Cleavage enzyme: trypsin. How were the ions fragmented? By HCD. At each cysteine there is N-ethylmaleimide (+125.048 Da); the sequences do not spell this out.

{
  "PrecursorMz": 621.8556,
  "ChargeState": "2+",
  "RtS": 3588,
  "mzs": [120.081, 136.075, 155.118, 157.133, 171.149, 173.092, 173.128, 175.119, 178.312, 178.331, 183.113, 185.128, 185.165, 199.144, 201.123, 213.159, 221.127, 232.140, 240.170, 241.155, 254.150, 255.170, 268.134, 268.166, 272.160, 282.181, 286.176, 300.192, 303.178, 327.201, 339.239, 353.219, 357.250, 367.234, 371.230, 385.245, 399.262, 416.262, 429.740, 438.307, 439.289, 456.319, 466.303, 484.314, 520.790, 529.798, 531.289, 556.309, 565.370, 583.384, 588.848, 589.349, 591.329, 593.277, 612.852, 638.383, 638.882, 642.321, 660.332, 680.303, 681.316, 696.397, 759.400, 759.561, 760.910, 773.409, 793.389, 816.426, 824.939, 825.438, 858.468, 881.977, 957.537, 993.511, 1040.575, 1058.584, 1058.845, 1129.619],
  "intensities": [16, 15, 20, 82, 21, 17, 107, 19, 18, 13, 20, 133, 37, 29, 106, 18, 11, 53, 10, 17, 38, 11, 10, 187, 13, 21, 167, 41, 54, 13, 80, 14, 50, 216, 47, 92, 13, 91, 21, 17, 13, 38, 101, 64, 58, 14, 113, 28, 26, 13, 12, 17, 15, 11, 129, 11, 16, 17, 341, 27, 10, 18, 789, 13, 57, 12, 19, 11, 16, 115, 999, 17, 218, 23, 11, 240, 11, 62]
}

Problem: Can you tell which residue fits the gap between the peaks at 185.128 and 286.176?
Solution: It works out to 101.048, which fits threonine (T) (residue mass 101.048).

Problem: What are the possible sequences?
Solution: {"LATVVVEDIAGR": "99%"}

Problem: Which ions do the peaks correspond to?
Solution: 157.133 a2; 171.149 int. VV-CO; 173.092 int. AT; 173.128 int. TV-CO; 175.119 y1; 183.113 int. TV-H2O; 185.128 b2; 199.144 int. VV; 201.123 int. TV; 232.140 y2; 254.150 int. ATV-H2O; 268.166 b3-H2O; 272.160 int. ATV; 282.181 int. TVV-H2O; 286.176 b3; 300.192 int. TVV; 303.178 y3; 357.250 a4; 367.234 b4-H2O; 371.230 int. ATVV; 385.245 b4; 399.262 int. TVVV; 416.262 y4; 429.740 y8++; 456.319 a5; 466.303 b5-H2O; 484.314 b5; 520.790 y10-H2O++; 529.798 y10++; 531.289 y5; 556.309 y11-H2O++; 565.370 b6-H2O; 583.384 b6; 612.852 p-H2O++; 642.321 y6-H2O; 660.332 y6; 759.400 y7; 858.468 y8; 957.537 y9; 1040.575 y10-H2O; 1058.584 y10; 1129.619 y11

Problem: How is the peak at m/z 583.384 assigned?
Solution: The annotation at m/z 583.384 is b6, which stands for the first 6 residues (LATVVV), charge 1+.

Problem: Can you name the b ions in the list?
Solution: b2, b3, b4, b5 and b6.

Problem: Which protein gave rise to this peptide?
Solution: Conserved oligomeric Golgi complex subunit 2 (Rt10032_c02g0867, A0A511K938, Rhodotorula toruloides), residues 751 to 762; the same sequence is also encoded elsewhere (other genes: 3).

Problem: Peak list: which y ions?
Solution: y1, y2, y3, y4, y5, y6, y7, y8, y9, y10 and y11.